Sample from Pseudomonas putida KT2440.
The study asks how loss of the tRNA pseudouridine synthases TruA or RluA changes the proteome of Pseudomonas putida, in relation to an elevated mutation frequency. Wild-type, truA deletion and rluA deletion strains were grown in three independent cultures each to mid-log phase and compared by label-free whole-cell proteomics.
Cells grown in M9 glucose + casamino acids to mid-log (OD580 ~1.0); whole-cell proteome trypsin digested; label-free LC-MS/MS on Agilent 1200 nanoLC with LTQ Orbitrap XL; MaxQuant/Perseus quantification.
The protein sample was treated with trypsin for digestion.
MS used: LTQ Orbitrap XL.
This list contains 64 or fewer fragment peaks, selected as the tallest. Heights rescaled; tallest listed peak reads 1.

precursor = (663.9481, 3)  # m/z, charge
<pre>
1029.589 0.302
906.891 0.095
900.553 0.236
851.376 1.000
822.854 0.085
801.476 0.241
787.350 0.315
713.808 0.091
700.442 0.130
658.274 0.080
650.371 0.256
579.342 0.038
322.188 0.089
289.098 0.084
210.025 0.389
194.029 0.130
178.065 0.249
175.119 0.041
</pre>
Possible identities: {"C[+57.0215]QGAFC[+57.0215]SRPQMSEEFR": "90%"}
Share of listed intensity explained: 47%
Protein match: Esterified fatty acid cis/trans isomerase (cti, Q88KB4)
Species: Pseudomonas putida
Stretches of unproven order: C1-Q2, G3-A4, C6-E14
Fragment ions:
* 175.119 = y1
* 289.098 = b2
* 322.188 = y2
* 658.274 = prec-NH3^3
* 713.808 = y11^2
* 787.350 = y12^2
* 851.376 = y14^2
* 906.891 = y15-NH3^2